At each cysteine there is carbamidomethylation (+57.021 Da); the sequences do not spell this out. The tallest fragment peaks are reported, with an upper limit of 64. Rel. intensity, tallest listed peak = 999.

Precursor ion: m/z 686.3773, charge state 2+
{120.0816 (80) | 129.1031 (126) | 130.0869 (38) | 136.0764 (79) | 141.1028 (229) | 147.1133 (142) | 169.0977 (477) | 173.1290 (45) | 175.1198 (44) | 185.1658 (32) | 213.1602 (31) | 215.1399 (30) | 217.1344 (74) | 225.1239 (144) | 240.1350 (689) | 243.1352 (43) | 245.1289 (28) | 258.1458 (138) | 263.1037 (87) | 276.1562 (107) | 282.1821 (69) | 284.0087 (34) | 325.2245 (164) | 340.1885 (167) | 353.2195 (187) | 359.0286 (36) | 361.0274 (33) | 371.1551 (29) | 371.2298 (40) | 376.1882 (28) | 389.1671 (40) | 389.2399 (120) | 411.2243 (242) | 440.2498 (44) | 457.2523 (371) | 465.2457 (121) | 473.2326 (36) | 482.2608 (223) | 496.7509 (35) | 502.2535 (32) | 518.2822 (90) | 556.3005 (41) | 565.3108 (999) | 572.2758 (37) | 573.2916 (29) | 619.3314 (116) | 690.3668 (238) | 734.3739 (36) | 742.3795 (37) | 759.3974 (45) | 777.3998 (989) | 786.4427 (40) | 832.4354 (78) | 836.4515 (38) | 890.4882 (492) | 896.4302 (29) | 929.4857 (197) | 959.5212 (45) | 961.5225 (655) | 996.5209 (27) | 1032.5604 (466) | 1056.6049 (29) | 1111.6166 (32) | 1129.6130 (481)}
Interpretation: [Acetyl]-SLPAALSATEIEK
P(correct): 99%
Calculated mass: 1370.7293 Da
From protein: Tumor necrosis factor receptor superfamily member 17 (TNFRSF17, Q02223)
Residues: 167-179
Species: Homo sapiens
Precursor neutral mass: 1370.740 Da
Fragment ions: y11++ at 565.3108, y7 at 777.3998, int(PAA) at 240.1350, y9 at 961.5225, y8 at 890.4882, y11 at 1129.6130, int(PA) at 169.0977, y10 at 1032.5604, b4 at 411.2243, y6 at 690.3668, int(PA-CO) at 141.1028, b5 at 482.2608, int(LPAA) at 353.2195, b3 at 340.1885, b2-H2O at 225.1239, y1 at 147.1133, y2-H2O at 258.1458, y1-H2O at 129.1031, y3 at 389.2399, y5 at 619.3314, y2 at 276.1562, y4 at 518.2822, int(LPA) at 282.1821, y7-H2O at 759.3974, int(PAALS) at 440.2498, b2 at 243.1352, y11-H2O++ at 556.3005, y3-H2O at 371.2298, int(SATE) at 389.1671, b9-H2O at 836.4515, y1-NH3 at 130.0869, a2 at 215.1399

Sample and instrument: In terms of species, the sample is from Homo sapiens. The digest was prepared with trypsin. MS/MS fragmentation: HCD.